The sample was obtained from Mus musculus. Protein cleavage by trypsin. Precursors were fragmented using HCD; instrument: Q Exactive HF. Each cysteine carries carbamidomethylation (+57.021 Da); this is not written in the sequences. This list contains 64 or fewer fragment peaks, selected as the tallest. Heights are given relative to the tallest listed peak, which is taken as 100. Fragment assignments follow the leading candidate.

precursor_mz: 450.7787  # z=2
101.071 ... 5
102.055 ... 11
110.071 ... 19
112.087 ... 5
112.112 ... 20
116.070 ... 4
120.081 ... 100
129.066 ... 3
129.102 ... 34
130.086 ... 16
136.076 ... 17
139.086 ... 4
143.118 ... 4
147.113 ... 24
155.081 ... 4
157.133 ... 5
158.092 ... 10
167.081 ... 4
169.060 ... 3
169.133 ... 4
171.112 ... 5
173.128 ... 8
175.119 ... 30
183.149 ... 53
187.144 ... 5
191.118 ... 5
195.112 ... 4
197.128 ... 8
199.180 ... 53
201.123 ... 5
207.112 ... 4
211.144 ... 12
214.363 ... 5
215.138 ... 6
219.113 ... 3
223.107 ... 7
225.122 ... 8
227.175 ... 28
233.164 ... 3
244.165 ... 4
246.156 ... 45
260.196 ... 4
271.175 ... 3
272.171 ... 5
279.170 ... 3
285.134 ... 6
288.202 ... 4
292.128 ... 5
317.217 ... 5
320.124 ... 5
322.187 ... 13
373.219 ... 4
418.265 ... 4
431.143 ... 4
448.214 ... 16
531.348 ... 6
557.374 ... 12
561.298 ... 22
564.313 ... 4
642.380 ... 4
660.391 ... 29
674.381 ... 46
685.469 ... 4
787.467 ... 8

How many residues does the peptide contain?
Number of residues: 8.

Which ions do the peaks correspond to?
112.087 = imm(R-NH3), 158.092 = y1-NH3, 175.119 = y1, 199.180 = a2, 227.175 = b2, 246.156 = y2, 561.298 = y5, 674.381 = y6, 787.467 = y7

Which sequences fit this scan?
LLLDSIAR
Chance of being right: 95%
Alternative assignments: n/a

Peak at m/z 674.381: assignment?
Identity of m/z 674.381: y6 - the last 6 residues (LDSIAR), charge 1+.

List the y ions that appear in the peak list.
y1, y2, y5, y6 and y7.